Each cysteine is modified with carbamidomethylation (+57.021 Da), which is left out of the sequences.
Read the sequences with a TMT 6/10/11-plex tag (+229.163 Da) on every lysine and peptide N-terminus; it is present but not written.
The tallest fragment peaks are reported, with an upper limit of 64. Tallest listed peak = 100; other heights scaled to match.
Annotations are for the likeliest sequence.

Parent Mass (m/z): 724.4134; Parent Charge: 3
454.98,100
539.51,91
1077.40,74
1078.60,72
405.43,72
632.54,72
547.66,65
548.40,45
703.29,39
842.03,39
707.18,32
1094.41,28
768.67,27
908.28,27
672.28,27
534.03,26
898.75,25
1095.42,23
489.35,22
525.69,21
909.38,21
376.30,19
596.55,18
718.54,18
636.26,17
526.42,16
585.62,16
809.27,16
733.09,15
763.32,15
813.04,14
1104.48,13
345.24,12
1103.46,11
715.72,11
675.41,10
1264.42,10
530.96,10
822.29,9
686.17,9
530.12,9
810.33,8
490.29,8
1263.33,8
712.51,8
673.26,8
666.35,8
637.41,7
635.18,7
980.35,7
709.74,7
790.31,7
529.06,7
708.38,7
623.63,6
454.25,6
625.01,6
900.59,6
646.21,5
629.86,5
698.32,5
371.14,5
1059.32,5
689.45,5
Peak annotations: 376.30 -> y1 +K, 489.35 -> y2 +L, 636.26 -> y3 +F, 707.18 -> y4 +A, 822.29 -> y5 +D, 980.35 -> y7 +GT, 1077.40 -> y8 +P, 539.51 -> y8(2+), 1263.33 -> y9 +W, 632.54 -> y9(2+), 672.28 -> b4, 809.27 -> b5 +H, 405.43 -> b5(2+), 908.28 -> b6 +V, 454.98 -> b6(2+), 1094.41 -> b7 +W, 547.66 -> b7(2+), 596.55 -> b8(2+) +P, 625.01 -> b9(2+) +G, 675.41 -> b10(2+) +T, 733.09 -> b11(2+) +D, 768.67 -> b12(2+) +A, 842.03 -> b13(2+) +F, 898.75 -> b14(2+) +L, 666.35 -> b10-H2O(2+), 718.54 -> p-H2O(3+), 490.29 -> y2 iso1, 637.41 -> y3 iso1, 673.26 -> b4 iso1, 708.38 -> y4 iso1, 810.33 -> b5 iso1, 1095.42 -> b7 iso1
Putative peptide: TEIVHVWPGTDAFLK
ID confidence: 99%
Close rivals: -
Calculated mass: 2170.2192 Da
Neutral mass: 2170.218 Da

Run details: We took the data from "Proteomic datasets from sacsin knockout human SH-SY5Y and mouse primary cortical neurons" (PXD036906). The sample is from Mus musculus. The protease used was trypsin. The experiment used CID for fragmentation. Low-resolution MS/MS; allow 0.5 m/z on fragment masses.